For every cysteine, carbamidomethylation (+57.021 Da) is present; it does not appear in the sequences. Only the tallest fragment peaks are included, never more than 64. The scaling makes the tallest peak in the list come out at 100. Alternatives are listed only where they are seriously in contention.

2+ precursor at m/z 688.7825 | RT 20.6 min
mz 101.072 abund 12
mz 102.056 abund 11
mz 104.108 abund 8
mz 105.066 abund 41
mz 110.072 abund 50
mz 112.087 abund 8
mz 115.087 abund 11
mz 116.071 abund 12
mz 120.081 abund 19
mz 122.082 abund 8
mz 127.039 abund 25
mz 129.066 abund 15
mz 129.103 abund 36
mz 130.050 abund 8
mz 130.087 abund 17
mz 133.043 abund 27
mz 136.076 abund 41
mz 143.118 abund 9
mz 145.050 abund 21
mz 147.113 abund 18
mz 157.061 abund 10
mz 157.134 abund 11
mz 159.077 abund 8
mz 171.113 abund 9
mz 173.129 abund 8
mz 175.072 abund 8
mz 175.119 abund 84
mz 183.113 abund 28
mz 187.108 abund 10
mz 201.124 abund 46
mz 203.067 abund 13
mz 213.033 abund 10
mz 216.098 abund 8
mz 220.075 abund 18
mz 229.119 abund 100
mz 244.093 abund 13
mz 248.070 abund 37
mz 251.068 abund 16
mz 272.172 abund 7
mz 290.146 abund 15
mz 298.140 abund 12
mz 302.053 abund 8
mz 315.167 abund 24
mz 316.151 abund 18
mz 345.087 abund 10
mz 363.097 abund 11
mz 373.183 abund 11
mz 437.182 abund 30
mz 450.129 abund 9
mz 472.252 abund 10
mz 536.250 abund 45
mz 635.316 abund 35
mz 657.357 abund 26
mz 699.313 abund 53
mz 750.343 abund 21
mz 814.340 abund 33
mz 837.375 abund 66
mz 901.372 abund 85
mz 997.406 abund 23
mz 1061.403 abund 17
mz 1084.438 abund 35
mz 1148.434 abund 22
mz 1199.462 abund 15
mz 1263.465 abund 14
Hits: {"LDSCSDYVM(+15.99)DR": "confident, 99%"}
Formula: C54H85N15O23S2
Share of listed intensity explained: 65%
Cleavages seen: 10 of 10
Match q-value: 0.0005
Precursor neutral mass: 1375.550 Da
Residues whose order the peaks leave open: none
Assignments: [(112.09, "imm R-NH3"), (133.04, "imm C(cam)"), (136.08, "imm Y"), (175.07, "internal DS-CO"), (175.12, "y1"), (201.12, "a2"), (203.07, "internal DS"), (220.08, "internal SC-CO"), (229.12, "b2"), (248.07, "internal SC"), (290.15, "y2"), (298.14, "b3-H2O"), (316.15, "b3"), (345.09, "internal DSC-H2O"), (363.10, "internal DSC"), (373.18, "y3-CH4SO"), (437.18, "y3"), (450.13, "internal DSCS"), (472.25, "y4-CH4SO"), (536.25, "y4"), (635.32, "y5-CH4SO"), (699.31, "y5"), (750.34, "y6-CH4SO"), (814.34, "y6"), (837.38, "y7-CH4SO"), (901.37, "y7"), (997.41, "y8-CH4SO"), (1061.40, "y8"), (1084.44, "y9-CH4SO"), (1148.43, "y9"), (1199.46, "y10-CH4SO"), (1263.47, "y10")]

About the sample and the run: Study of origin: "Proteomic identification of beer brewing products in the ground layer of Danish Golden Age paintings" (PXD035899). Conditions of this sample: material: painting ground layer (canvas). Peptides were generated by digestion with trypsin. These are HCD spectra acquired on Q Exactive HF.